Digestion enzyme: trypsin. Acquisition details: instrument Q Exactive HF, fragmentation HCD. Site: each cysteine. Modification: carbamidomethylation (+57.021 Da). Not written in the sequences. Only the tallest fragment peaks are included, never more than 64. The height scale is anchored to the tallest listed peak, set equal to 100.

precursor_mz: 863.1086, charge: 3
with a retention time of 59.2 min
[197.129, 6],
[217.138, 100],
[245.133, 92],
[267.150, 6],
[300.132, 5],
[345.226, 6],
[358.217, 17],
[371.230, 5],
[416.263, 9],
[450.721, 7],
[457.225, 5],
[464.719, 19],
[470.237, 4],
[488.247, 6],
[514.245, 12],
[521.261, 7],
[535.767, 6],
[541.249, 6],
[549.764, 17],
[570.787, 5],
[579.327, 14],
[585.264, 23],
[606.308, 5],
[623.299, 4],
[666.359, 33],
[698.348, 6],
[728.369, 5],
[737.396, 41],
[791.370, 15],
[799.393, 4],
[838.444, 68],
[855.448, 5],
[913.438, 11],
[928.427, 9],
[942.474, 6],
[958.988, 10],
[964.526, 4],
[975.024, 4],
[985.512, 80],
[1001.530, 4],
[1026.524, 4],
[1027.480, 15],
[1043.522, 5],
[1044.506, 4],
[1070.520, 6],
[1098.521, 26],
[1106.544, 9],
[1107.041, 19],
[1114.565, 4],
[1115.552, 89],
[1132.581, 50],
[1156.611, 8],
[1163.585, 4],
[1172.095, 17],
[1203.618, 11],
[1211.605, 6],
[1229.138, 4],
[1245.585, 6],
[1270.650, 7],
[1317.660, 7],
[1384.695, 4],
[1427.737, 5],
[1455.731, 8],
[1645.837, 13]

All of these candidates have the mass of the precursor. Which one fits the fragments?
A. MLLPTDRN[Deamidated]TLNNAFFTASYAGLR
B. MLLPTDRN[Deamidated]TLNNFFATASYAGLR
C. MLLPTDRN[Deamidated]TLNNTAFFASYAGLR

Chosen: A (MLLPTDRN[Deamidated]TLNNAFFTASYAGLR).

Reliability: 98%
Interpreted peaks: a2 (217.14); b2 (245.13); int. NNA (300.13); y3 (345.23); b3 (358.22); y4 (416.26); int. PTDR (470.24); y5 (579.33); int. PTDRN[Deamidated] (585.26); y6 (666.36); b13^2+ (728.37); y7 (737.40); y8 (838.44); b8 (942.47); y17^2+ (958.99); y9 (985.51); b9 (1043.52); y20-H2O^2+ (1106.54); y20-NH3^2+ (1107.04); y10-H2O (1114.57); y20^2+ (1115.55); y10 (1132.58); b10 (1156.61); y21-NH3^2+ (1163.59); y21^2+ (1172.10); y11 (1203.62); b11 (1270.65); y12 (1317.66); b12 (1384.70); a13 (1427.74); b13 (1455.73); y15 (1645.84)